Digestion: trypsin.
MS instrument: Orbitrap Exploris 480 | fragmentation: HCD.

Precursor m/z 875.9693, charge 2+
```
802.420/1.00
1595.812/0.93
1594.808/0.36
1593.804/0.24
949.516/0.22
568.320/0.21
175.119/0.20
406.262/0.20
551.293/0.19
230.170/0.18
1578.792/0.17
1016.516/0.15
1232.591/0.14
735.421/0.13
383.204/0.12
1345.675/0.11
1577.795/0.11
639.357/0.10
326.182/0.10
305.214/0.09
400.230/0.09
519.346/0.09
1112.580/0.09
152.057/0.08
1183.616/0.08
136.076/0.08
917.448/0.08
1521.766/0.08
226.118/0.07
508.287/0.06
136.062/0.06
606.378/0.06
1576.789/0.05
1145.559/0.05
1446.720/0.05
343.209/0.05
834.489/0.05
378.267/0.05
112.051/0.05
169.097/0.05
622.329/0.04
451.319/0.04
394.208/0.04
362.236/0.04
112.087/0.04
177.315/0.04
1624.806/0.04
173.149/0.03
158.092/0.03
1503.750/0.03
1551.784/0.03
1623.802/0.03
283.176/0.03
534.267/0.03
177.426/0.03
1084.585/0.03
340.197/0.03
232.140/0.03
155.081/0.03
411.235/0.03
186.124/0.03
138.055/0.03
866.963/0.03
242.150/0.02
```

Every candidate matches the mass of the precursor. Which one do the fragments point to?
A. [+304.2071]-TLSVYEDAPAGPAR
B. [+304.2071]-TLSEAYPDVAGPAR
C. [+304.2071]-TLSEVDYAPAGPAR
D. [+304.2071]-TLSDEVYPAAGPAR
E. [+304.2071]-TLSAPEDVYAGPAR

(C)

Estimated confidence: very strong
Peak labels:
imm(R-NH3)	112.087
imm(Y)	136.076
GP internal	155.081
y1-NH3	158.092
AP internal	169.097
y1	175.119
PAG internal	226.118
cleaved tag	305.214
y3-NH3	326.182
y3	343.209
a1	378.267
y4-NH3	383.204
PAGPA internal	394.208
y4	400.230
b1	406.262
b2	519.346
y6-NH3	551.293
y6	568.320
b3	606.378
y7-NH3	622.329
y7	639.357
b4	735.421
y8	802.420
b5	834.489
parent-H2O^2+	866.963
y9	917.448
b6	949.516
y10	1016.516
a7	1084.585
b7	1112.580
y11	1145.559
b8	1183.616
y12	1232.591
y13	1345.675